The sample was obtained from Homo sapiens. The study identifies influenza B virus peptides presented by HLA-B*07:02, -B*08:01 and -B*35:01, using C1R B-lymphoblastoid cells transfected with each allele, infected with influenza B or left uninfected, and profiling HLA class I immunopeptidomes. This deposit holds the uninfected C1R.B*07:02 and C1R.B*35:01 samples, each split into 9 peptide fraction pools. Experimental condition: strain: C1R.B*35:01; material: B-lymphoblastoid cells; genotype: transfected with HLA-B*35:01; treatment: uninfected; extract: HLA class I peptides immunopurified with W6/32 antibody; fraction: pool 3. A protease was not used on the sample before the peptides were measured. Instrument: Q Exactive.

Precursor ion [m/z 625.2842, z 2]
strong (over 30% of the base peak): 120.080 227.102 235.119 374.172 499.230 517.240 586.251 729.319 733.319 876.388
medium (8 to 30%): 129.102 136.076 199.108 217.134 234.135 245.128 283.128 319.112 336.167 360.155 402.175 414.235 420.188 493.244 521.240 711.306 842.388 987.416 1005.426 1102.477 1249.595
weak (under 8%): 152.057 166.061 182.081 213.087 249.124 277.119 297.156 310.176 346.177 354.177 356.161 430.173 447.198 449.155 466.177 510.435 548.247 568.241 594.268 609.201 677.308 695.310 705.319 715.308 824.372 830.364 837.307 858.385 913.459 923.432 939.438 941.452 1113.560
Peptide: FPEFPDPHTY
Confidence in the match: near certain
PTMs: none | Elemental formula: C61H76N12O17 | Theoretical neutral mass: 1248.5451 Da | Intensity explained: 82% | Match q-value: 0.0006 | Protein match: Transcription initiation factor TFIID subunit 8 (TAF8, Q7Z7C8) | Precursor neutral mass: 1248.554 Da | Order not fixed by the main ion series: P5-D6
Assigned peaks:
- y4+, 517.240
- int PH, 235.119
- b3+, 374.172
- y4-H2O+, 499.230
- int PE, 227.102
- b6+, 733.319
- int PEFPD, 586.251
- imm. F, 120.080
- y7+, 876.388
- y6+, 729.319
- b2+, 245.128
- a4+, 493.244
- a2+, 217.134
- b4+, 521.240
- y9+, 1102.477
- y8+, 1005.426
- y3+, 420.188
- int FPD, 360.155
- int PHT, 336.167
- int PE-CO, 199.108
- y8-H2O+, 987.416
- imm. Y, 136.076
- y2+, 283.128
- y6-H2O+, 711.306
- y3-H2O+, 402.175
- y7-H2O+, 858.385
- int PD, 213.087
- y1+, 182.081
- int PDPH, 447.198
- int EF-CO, 249.124
- b3-H2O+, 356.161
- a6+, 705.319
- int EF, 277.119
- int PDPHT, 548.247
- a3+, 346.177
- b7+, 830.364
- b6-H2O+, 715.308